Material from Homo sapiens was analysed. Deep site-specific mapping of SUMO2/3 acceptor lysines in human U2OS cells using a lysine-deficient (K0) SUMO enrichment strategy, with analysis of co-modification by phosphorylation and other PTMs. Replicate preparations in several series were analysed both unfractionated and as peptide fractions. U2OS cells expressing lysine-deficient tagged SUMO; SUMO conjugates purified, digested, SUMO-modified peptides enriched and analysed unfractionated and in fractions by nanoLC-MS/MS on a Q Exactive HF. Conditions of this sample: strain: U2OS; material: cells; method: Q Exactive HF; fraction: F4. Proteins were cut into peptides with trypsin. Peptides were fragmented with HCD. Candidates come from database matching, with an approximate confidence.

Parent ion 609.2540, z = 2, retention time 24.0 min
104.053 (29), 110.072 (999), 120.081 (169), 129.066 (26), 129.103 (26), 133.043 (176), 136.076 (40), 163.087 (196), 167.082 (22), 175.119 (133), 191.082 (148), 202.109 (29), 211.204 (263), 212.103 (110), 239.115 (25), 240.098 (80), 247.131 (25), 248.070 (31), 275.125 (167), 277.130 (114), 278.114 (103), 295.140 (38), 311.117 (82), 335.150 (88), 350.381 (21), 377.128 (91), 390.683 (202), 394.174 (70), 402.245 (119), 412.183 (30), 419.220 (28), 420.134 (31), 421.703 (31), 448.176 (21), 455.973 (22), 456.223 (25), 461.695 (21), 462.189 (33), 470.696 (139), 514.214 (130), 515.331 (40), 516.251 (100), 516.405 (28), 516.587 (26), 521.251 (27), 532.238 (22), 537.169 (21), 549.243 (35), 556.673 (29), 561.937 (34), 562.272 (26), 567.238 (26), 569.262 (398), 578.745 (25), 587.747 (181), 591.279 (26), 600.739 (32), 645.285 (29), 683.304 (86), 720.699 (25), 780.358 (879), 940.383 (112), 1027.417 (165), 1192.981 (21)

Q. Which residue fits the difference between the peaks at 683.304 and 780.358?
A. The observed gap, 97.054, agrees with the residue mass of proline (P), 97.053.

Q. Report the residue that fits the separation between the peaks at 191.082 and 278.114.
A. The residue matching the gap of 87.032 is serine (S), residue mass 87.032.

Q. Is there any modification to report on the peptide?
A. Yes - carbamylation on the N-terminus, carbamidomethylation on C3 and carbamidomethylation on C8.

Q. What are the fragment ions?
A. {"y1": 175.119, "y2": 335.150, "y4": 569.262, "y5": 683.304, "y6": 780.358, "y6++": 390.683, "y7": 940.383, "y7++": 470.696, "y8": 1027.417, "y8++": 514.214, "b1": 191.082, "b2": 278.114, "y7-NH3++": 462.189, "b3-H2O": 420.134, "a1": 163.087, "parent-NH3++": 600.739, "int. PN": 212.103, "int. SC[Carbamidomethyl]": 248.070, "H immonium": 110.072, "F immonium": 120.081, "C(cam) immonium": 133.043}

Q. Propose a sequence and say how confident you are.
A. [Carbamyl]-FSC[Carbamidomethyl]PNPHC[Carbamidomethyl]R - confident, 99%

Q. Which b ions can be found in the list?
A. b1 and b2.